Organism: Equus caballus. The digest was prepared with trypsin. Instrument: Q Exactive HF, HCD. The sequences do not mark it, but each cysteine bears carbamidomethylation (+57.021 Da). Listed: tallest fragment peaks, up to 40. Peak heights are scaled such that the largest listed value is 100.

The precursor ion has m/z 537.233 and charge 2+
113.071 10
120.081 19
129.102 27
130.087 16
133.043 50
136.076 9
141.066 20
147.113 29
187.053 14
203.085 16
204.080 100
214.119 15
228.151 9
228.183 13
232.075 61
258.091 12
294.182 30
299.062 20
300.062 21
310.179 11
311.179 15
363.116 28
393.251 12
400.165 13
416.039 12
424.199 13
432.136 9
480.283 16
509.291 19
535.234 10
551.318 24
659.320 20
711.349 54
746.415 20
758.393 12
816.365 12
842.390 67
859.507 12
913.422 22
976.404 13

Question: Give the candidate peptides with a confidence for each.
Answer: CAMCASVFK (0.99)

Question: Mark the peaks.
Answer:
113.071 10 ?
120.081 19 Imm-F
129.102 27 y_1-H2O
130.087 16 y_1-NH3
133.043 50 a_1
136.076 9 ?
141.066 20 ?
147.113 29 y_1
187.053 14 ?
203.085 16 internal-AM
204.080 100 a_2
214.119 15 ?
228.151 9 ?
228.183 13 ?
232.075 61 b_2
258.091 12 ?
294.182 30 y_2
299.062 20 ?
300.062 21 ?
310.179 11 ?
311.179 15 ?
363.116 28 b_3
393.251 12 y_3
400.165 13 ?
416.039 12 ?
424.199 13 ?
432.136 9 ?
480.283 16 y_4
509.291 19 ?
535.234 10 ?
551.318 24 y_5
659.320 20 ?
711.349 54 y_6
746.415 20 ?
758.393 12 ?
816.365 12 ?
842.390 67 y_7
859.507 12 ?
913.422 22 y_8
976.404 13 ?

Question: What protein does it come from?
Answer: Serine peptidase inhibitor Kazal type 5 (SPINK5, F6W1Z1), residues 464 to 472.

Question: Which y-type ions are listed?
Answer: y1, y2, y3, y4, y5, y6, y7 and y8.